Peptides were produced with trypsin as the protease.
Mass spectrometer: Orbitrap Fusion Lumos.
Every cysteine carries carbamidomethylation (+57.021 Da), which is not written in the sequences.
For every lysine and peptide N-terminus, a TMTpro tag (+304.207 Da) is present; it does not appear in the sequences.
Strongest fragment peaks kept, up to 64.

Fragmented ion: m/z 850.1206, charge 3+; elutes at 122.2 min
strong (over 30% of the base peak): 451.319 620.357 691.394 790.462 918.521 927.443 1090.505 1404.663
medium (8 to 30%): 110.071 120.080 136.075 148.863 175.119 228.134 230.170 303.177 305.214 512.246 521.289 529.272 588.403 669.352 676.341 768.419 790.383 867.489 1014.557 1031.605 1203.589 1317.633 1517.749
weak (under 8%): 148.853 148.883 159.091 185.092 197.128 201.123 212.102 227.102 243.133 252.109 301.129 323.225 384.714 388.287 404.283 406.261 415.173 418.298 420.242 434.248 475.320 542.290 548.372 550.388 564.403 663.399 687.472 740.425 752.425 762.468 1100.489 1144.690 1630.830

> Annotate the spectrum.
175.119 (y_1), 303.177 (y_2), 529.272 (y_4), 676.341 (y_5), 790.383 (y_6), 927.443 (y_7), 1090.505 (y_8), 1203.589 (y_9), 1317.633 (y_10), 1404.663 (y_11), 1517.749 (y_12), 1630.830 (y_13), 406.261 (b_1), 521.289 (b_2), 620.357 (b_3), 691.394 (b_4), 790.462 (b_5), 918.521 (b_6), 1031.605 (b_7), 1144.690 (b_8), 512.246 (y_4-17), 663.399 (a_4), 762.468 (a_5), 201.123 (internal IS), 227.102 (internal PE), 228.134 (internal VQ), 252.109 (internal HN), 301.129 (internal YH), 415.173 (internal YHN), 110.071 (immonium H), 120.080 (immonium F), 136.075 (immonium Y), 305.214 (intact tag)

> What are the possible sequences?
#1 TDVAVQIISNIYHNFPEQR (confidence 0.99)

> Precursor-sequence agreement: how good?
From the calculated m/z, 850.1208, an error of -0.3 ppm follows.

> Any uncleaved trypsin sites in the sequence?
No missed sites.